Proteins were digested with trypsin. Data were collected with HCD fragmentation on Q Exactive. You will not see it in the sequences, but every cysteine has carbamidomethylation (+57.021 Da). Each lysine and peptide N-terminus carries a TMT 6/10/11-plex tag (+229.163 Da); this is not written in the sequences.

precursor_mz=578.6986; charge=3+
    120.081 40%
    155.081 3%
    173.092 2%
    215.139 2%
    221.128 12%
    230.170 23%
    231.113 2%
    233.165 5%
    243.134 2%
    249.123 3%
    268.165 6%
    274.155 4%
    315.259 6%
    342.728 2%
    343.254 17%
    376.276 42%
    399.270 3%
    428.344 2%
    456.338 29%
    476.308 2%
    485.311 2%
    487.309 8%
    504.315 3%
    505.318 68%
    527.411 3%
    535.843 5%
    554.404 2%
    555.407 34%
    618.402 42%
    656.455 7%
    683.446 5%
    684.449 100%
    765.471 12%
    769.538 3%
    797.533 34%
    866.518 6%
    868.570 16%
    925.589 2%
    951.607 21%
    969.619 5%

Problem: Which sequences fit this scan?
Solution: ILVELATFLEK
P(correct): 0.99
Other contenders: none

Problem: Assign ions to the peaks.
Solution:
m/z 376.28: y1
m/z 505.32: y2
m/z 618.40: y3
m/z 765.47: y4
m/z 866.52: y5
m/z 343.25: b1
m/z 456.34: b2
m/z 555.41: b3
m/z 684.45: b4
m/z 797.53: b5
m/z 868.57: b6
m/z 969.62: b7
m/z 487.31: y2-H2O
m/z 951.61: b7-H2O
m/z 315.26: a1
m/z 428.34: a2
m/z 527.41: a3
m/z 656.46: a4
m/z 769.54: a5
m/z 155.08: int. AT-H2O
m/z 173.09: int. AT
m/z 215.14: int. EL-CO
m/z 221.13: int. TF-CO
m/z 231.11: int. TF-H2O
m/z 243.13: int. EL
m/z 249.12: int. TF
m/z 120.08: F immonium
m/z 230.17: whole tag

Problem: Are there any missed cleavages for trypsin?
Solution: None were missed.

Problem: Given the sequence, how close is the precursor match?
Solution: Against the calculated m/z of 578.6988, the error is -0.3 ppm.